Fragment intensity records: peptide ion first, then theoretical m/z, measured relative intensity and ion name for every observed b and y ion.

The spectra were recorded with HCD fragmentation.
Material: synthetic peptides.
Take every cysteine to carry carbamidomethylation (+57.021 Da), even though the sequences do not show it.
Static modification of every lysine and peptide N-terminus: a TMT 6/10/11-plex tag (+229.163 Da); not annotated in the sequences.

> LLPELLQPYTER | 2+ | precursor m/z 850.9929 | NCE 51
175.119/330 [y1]
304.162/60 [y2]
343.254/1000 [b1]
405.209/30 [y3]
456.338/380 [b2]
553.391/20 [b3]
568.273/20 [y4]
665.325/80 [y5]
682.434/280 [b4]
795.518/70 [b5]
906.468/10 [y7]
1019.552/10 [y8]
1245.647/10 [y10]

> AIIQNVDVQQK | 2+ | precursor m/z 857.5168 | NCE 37
301.207/940 [b1]
376.276/370 [y1]
414.291/1000 [b2]
504.334/320 [y2]
527.375/490 [b3]
632.393/340 [y3]
655.434/320 [b4]
731.461/410 [y4]
769.477/310 [b5]
846.488/250 [y5]
868.545/140 [b6]
945.557/120 [y6]
983.572/420 [b7]
1059.600/160 [y7]
1082.641/120 [b8]
1187.658/120 [y8]
1210.699/70 [b9]
1300.742/130 [y9]
1338.758/30 [b10]
1413.826/50 [y10]

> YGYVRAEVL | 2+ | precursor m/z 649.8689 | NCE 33
132.102/70 [y1]
231.170/160 [y2]
393.234/270 [b1]
434.748/310 [b5++]
450.255/80 [b2]
470.266/60 [b6++]
534.787/1000 [b7++]
584.322/460 [b8++]
587.351/20 [y5]
613.318/240 [b3]
686.420/60 [y6]
712.387/150 [b4]
849.483/30 [y7]
906.504/280 [y8]
1068.568/20 [b7]